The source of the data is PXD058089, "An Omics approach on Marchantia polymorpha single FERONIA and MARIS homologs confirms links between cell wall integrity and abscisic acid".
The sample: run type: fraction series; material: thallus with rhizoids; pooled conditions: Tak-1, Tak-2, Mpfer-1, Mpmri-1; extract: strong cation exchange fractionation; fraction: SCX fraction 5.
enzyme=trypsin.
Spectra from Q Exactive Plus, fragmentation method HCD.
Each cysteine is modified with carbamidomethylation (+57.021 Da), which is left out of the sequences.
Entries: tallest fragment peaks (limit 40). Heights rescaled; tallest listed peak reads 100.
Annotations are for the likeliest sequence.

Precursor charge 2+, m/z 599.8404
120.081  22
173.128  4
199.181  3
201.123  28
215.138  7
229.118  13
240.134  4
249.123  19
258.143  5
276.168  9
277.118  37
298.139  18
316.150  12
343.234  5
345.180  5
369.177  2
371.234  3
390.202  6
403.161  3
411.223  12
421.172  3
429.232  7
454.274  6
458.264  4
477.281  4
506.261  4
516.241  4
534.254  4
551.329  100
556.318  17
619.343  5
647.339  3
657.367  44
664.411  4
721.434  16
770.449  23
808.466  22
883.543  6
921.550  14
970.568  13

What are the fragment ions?
215.138 -> y2; 556.318 -> y5; 657.367 -> y6; 770.449 -> y7; 970.568 -> y9; 229.118 -> b2; 316.150 -> b3; 429.232 -> b4; 298.139 -> b3-H2O; 411.223 -> b4-H2O; 201.123 -> a2

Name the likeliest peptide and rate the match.
DLSLITGQRPV (99%)

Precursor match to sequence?
Expected m/z 599.8431; deviation -4.6 ppm.

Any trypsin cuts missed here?
There are none.

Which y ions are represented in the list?
y2, y5, y6, y7 and y9.